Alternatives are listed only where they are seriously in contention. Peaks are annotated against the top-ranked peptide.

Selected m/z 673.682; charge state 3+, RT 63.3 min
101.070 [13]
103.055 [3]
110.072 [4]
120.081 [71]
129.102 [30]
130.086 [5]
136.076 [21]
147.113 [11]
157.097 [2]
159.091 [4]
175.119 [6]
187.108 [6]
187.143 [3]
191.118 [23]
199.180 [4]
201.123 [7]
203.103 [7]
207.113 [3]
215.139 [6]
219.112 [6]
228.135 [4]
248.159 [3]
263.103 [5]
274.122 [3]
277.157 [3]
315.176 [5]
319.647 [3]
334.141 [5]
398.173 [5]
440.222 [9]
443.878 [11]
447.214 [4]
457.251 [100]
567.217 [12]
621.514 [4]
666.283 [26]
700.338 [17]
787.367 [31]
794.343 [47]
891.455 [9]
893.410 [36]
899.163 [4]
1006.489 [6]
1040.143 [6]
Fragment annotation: 175.119 y1+, 457.251 y4+, 700.338 y7+, 787.367 y8+, 567.217 b6+, 666.283 b7+, 794.343 b8+, 893.410 b9+, 447.214 b9++, 1006.489 b10+, 440.222 y4-NH3+, 201.123 int(LS), 228.135 int(VQ), 101.070 immonium Q, 110.072 immonium H
Plausible peptides:
1. N[+0.9840]GHADAVQVLLLSGADPNAR (fairly high, 85%)
2. something else (very low, 15%)
Theoretical neutral mass: 2018.0181 Da
Cleavages seen: 9 of 19
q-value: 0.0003

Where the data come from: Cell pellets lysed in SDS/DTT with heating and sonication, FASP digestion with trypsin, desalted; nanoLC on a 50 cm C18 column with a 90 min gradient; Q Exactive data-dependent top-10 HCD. Conditions of this sample: material: cell pellet. For digestion, trypsin was used. Instrument = Q Exactive.